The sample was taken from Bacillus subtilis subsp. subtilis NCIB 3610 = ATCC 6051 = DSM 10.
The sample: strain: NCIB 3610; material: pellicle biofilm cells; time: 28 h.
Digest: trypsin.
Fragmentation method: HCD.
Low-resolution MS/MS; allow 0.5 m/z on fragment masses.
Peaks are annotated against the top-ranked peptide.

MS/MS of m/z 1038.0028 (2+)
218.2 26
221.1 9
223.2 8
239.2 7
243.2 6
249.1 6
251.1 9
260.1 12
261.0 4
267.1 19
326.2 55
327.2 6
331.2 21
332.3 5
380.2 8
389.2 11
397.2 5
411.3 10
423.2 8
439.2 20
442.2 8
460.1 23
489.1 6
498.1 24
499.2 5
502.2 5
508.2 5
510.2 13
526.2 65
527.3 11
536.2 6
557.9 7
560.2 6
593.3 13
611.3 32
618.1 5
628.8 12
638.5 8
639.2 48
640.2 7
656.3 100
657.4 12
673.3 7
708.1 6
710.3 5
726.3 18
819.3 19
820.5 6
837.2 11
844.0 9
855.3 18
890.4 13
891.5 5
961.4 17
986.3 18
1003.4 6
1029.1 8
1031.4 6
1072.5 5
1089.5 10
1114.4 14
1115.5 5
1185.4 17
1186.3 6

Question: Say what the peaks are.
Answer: [(218.2, "y2"), (331.2, "y3"), (460.1, "y4"), (656.3, "y6"), (819.3, "y7"), (890.4, "y8"), (961.4, "y9"), (1089.5, "y10"), (844.0, "y15 2+"), (260.1, "b2"), (389.2, "b3"), (526.2, "b4"), (639.2, "b5"), (726.3, "b6"), (855.3, "b7"), (986.3, "b8"), (1114.4, "b9"), (1185.4, "b10"), (593.3, "b10 2+"), (628.8, "b11 2+"), (442.2, "y4-H2O"), (1072.5, "y10-NH3"), (508.2, "b4-H2O"), (837.2, "b7-H2O"), (498.1, "a4"), (611.3, "a5 or y11 2+"), (1029.1, "precursor-H2O 2+"), (527.3, "b4 M+1"), (640.2, "b5 M+1"), (657.4, "y6 M+1"), (820.5, "y7 M+1"), (891.5, "y8 M+1"), (1115.5, "b9 M+1"), (1186.3, "b10 M+1")]

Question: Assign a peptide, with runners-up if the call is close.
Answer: MQEHISEMQAAYPVEIAK
Confidence: 99%

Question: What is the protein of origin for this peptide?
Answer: Uncharacterized protein YcbJ (ycbJ, P42242), residues 266 to 283.

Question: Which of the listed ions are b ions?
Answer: b2, b3, b4, b5, b6, b7, b8, b9, b10 and b11.

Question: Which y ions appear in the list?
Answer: y2, y3, y4, y6, y7, y8, y9, y10 and y15.

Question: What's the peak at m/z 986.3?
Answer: Ion: b8. m/z: 986.3. Corresponds to the first 8 residues (MQEHISEM), charge 1+.